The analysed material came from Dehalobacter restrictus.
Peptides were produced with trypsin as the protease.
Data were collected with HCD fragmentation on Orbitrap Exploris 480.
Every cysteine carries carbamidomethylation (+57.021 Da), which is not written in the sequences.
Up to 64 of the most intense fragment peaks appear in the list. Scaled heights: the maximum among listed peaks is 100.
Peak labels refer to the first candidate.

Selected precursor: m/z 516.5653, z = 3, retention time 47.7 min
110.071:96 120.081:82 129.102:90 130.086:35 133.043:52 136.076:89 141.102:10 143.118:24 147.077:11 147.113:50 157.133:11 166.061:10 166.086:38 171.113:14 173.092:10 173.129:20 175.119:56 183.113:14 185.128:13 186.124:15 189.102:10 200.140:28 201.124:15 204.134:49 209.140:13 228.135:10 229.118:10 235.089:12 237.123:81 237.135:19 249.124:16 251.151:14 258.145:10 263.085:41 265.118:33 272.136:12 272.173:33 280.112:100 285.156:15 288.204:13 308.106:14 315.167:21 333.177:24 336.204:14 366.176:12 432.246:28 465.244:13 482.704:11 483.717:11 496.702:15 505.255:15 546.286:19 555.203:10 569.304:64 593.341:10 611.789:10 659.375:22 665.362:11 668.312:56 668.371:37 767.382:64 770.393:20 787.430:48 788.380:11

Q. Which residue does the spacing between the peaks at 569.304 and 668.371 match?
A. Measured gap 99.067 versus residue mass 99.068: a match to valine (V).

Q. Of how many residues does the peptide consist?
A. Peptide length = 13 residues.

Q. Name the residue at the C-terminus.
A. K, that is, lysine.

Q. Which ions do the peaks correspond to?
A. 147.11 -> y1, 204.13 -> y2, 333.18 -> y3, 432.25 -> y4, 569.30 -> y5, 285.16 -> y5²⁺, 668.37 -> y6, 308.11 -> b2, 129.10 -> y1-H2O, 130.09 -> y1-NH3, 186.12 -> y2-H2O, 315.17 -> y3-H2O, 611.79 -> y11-H2O²⁺, 133.04 -> a1, 280.11 -> a2, 336.20 -> internal-VVH, 366.18 -> internal-HVE, 465.24 -> internal-VHVE, 110.07 -> immonium H, 120.08 -> immonium F

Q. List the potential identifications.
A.
1. CFEDDNVVHVEGK	99%